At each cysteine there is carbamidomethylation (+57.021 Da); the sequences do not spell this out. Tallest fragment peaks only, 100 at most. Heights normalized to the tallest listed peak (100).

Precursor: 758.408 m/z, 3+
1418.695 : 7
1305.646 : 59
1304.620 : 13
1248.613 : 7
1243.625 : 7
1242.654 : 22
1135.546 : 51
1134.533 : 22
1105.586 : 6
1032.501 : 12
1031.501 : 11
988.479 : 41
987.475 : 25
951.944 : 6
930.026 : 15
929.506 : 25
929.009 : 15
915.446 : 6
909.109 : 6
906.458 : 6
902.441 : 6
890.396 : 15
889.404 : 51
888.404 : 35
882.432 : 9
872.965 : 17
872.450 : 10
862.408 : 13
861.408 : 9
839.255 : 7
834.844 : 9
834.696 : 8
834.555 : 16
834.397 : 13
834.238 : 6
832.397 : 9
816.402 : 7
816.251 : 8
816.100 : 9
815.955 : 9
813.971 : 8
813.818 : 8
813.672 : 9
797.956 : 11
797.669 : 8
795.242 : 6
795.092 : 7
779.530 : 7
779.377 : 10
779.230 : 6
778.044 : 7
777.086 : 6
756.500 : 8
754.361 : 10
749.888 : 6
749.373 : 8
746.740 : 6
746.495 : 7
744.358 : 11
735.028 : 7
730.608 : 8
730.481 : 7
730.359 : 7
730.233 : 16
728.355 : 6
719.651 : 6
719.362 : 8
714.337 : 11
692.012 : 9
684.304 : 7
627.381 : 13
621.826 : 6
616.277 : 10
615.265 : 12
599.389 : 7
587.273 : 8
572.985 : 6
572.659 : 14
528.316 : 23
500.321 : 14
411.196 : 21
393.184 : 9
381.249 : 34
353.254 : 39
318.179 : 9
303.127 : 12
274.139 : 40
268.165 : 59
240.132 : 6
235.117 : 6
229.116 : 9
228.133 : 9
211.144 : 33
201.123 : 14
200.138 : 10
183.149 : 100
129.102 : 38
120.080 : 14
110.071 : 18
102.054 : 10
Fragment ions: no assignments
Rank 1: unidentified

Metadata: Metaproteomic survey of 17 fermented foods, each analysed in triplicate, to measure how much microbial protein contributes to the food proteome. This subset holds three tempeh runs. Digestion enzyme: trypsin. The peptide ions were fragmented by HCD; the mass spectrometer was Orbitrap Exploris 480.